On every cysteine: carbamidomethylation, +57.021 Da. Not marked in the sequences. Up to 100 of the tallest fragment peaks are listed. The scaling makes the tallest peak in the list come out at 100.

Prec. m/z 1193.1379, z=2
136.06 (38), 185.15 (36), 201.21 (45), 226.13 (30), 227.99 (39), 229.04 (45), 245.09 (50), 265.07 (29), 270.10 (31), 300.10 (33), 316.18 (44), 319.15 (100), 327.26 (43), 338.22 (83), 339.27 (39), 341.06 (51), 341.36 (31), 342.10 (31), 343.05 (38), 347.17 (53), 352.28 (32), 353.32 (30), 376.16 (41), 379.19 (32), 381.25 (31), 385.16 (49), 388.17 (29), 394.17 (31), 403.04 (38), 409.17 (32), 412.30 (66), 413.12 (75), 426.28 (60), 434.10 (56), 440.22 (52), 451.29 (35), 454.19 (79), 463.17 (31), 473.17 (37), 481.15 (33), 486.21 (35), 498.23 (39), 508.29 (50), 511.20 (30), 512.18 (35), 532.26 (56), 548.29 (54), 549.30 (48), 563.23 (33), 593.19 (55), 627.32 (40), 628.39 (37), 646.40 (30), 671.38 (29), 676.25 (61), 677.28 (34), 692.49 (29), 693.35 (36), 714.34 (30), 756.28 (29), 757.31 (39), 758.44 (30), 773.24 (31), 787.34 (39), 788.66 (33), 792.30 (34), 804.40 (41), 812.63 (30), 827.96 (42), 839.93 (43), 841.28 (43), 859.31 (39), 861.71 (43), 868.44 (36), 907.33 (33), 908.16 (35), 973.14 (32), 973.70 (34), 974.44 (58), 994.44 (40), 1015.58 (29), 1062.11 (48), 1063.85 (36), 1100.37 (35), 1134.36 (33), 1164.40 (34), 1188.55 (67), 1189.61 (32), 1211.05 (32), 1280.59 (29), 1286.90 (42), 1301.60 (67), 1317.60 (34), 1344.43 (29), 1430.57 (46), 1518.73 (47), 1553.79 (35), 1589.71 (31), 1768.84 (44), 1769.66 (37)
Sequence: VGLLGLPM[Oxidation]ASELTLQAVLEN[Deamidated]GSR (very high, 98%)
Mods: oxidation on M8 and deamidation on N20; Chemical formula: C103H177N27O35S; Calculated mass: 2384.2621 Da; Explained intensity: 17%; Bonds covered: 11 of 22; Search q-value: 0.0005; From protein: Sulfotransferase (Tery_1487, Q115P9); Protein's organism: Trichodesmium erythraeum; Stretches of unproven order: V1-L3, L4-G5, L6-A9, T13-L14, Q15-V17, G21-R23
Annotation:
ion	m/z
b3	270.10
y3	319.15
y4	434.10
b5	440.22
y5	563.23
y6	676.25
y6 13C	677.28
b9	868.44
y9	974.44
y11	1188.55
y11 13C	1189.61
b13-H2O	1280.59
y12	1301.60
y13	1430.57

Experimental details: The sample is from Trichodesmium erythraeum IMS101. Conditions of this sample: strain: IMS101. The proteins were cleaved with trypsin. Spectra from Orbitrap Fusion. Expect fragment mass errors of up to 0.5 m/z.